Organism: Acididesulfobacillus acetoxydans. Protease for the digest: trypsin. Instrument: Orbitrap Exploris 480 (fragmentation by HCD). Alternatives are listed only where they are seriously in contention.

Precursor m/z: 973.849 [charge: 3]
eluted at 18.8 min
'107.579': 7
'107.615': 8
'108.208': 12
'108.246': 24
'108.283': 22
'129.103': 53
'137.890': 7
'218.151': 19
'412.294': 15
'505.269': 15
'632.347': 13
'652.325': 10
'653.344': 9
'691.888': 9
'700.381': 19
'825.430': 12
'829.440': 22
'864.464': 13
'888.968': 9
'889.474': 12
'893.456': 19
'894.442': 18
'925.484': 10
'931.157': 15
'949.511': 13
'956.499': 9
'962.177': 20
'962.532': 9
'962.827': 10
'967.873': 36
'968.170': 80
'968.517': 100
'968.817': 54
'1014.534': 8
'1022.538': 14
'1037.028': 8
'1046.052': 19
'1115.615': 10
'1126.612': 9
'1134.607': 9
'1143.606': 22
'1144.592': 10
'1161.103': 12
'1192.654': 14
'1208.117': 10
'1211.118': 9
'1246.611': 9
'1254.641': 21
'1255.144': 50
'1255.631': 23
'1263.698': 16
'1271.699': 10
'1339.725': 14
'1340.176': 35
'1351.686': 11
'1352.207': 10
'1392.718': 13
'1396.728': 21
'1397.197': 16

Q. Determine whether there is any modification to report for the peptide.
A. No reportable modification.

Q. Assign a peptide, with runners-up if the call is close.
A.
- KLGLSTNDSQVKQQEAGLKQNFGTEAK, 0.99

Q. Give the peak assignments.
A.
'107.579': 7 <?>
'107.615': 8 <?>
'108.208': 12 <?>
'108.246': 24 <?>
'108.283': 22 <?>
'129.103': 53 <y(1)-H2O>
'137.890': 7 <?>
'218.151': 19 <y(2)>
'412.294': 15 <b(4)>
'505.269': 15 <y(5)>
'632.347': 13 <y(12) 2+>
'652.325': 10 <y(6)>
'653.344': 9 <?>
'691.888': 9 <?>
'700.381': 19 <b(13) 2+>
'825.430': 12 <?>
'829.440': 22 <b(8)>
'864.464': 13 <b(16) 2+>
'888.968': 9 <y(16) 2+>
'889.474': 12 <y(16) 2+ isotope>
'893.456': 19 <y(25) 3+>
'894.442': 18 <y(8)>
'925.484': 10 <?>
'931.157': 15 <y(26) 3+>
'949.511': 13 <b(18) 2+>
'956.499': 9 <?>
'962.177': 20 <?>
'962.532': 9 <?>
'962.827': 10 <?>
'967.873': 36 <?>
'968.170': 80 <parent-NH3 3+>
'968.517': 100 <?>
'968.817': 54 <?>
'1014.534': 8 <?>
'1022.538': 14 <y(9)>
'1037.028': 8 <y(19)-H2O 2+>
'1046.052': 19 <y(19) 2+>
'1115.615': 10 <a(11)>
'1126.612': 9 <?>
'1134.607': 9 <b(21) 2+>
'1143.606': 22 <b(11)>
'1144.592': 10 <?>
'1161.103': 12 <?>
'1192.654': 14 <y(11)>
'1208.117': 10 <b(22) 2+>
'1211.118': 9 <y(22) 2+>
'1246.611': 9 <?>
'1254.641': 21 <y(23) 2+>
'1255.144': 50 <y(23) 2+ isotope>
'1255.631': 23 <?>
'1263.698': 16 <y(12)>
'1271.699': 10 <b(12)>
'1339.725': 14 <?>
'1340.176': 35 <?>
'1351.686': 11 <b(25) 2+>
'1352.207': 10 <?>
'1392.718': 13 <y(13)>
'1396.728': 21 <?>
'1397.197': 16 <?>